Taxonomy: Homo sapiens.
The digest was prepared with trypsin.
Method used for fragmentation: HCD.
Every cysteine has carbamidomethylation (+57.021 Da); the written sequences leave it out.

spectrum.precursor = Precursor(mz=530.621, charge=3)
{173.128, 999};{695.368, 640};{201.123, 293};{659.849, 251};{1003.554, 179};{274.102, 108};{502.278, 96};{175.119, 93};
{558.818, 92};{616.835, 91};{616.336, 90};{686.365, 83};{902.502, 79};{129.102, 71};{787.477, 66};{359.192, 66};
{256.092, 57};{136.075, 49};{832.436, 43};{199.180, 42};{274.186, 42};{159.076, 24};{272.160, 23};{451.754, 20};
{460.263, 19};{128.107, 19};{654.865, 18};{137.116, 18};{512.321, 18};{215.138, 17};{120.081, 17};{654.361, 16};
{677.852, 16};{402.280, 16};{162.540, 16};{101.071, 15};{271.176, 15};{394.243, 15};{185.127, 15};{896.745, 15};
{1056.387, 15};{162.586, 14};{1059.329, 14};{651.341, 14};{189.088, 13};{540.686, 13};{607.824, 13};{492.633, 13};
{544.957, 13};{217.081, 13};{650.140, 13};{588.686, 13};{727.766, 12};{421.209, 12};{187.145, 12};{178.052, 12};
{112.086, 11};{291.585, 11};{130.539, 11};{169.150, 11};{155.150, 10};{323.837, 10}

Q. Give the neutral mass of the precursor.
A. The value is 1588.841 Da, the product of (m/z − 1.00728) and 3.

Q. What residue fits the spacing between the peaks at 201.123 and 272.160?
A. Peak-to-peak difference 71.037; matches alanine (A), residue mass 71.037.

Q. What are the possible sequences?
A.
1. SLASDITDEQKKVR (99%)

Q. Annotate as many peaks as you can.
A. 173.128: a2 | 695.368: y12^2+ | 201.123: b2 | 659.849: y11^2+ | 1003.554: y8 | 274.102: internal ASD | 502.278: y8^2+ | 175.119: y1 | 558.818: y9^2+ | 616.835: y10^2+ isotope | 616.336: y10^2+ | 686.365: y12-18^2+ | 902.502: y7 | 787.477: y6 | 359.192: b4 | 256.092: internal ASD-18 | 274.186: y2 | 159.076: internal AS | 272.160: b3 | 451.754: y7^2+ | 215.138: internal IT | 402.280: y3 | 101.071: imm. Q | 394.243: y6^2+ | 185.127: internal LA | 651.341: y11-17^2+ | 189.088: internal TD-28 | 607.824: y10-17^2+ | 217.081: internal TD | 187.145: internal IT-28 | 112.086: imm. R-17

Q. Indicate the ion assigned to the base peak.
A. What appears at m/z 173.128 is a2, namely the first 2 residues (SL), charge 1+, minus CO.

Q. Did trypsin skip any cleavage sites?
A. 2 in total, after K11 and K12.

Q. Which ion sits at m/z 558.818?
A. It is y9^2+ at m/z 558.818: the last 9 residues (ITDEQKKVR), charge 2+.